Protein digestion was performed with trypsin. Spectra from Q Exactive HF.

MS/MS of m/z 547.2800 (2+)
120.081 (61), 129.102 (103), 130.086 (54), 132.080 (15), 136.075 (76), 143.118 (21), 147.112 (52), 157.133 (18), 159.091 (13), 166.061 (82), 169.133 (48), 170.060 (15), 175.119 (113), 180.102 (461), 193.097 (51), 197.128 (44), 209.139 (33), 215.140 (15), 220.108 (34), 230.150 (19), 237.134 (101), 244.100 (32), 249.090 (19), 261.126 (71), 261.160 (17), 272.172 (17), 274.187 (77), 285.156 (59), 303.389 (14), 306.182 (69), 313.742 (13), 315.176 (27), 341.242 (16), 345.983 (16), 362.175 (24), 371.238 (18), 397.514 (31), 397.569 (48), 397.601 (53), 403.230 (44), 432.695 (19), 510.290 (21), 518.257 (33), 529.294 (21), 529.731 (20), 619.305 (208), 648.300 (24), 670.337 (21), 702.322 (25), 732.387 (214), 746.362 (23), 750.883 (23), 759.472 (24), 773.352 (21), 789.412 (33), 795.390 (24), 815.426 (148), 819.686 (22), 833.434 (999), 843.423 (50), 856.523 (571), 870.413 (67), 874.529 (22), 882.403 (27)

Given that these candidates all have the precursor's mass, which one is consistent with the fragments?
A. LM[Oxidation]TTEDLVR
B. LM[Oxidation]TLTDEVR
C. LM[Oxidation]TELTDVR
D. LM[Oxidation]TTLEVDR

Best fit: B
Matching b and y ions: 6 for A, 9 for B, 6 for C and 6 for D.

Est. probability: 99%
Peak assignments:
y1	175.119
b2-CH4SO	197.128
internal TL	215.140
internal M[Oxidation]T	249.090
b2	261.126
y2	274.187
b3	362.175
y3	403.230
y4	518.257
y5	619.305
y6	732.387
y7-H2O	815.426
y7	833.434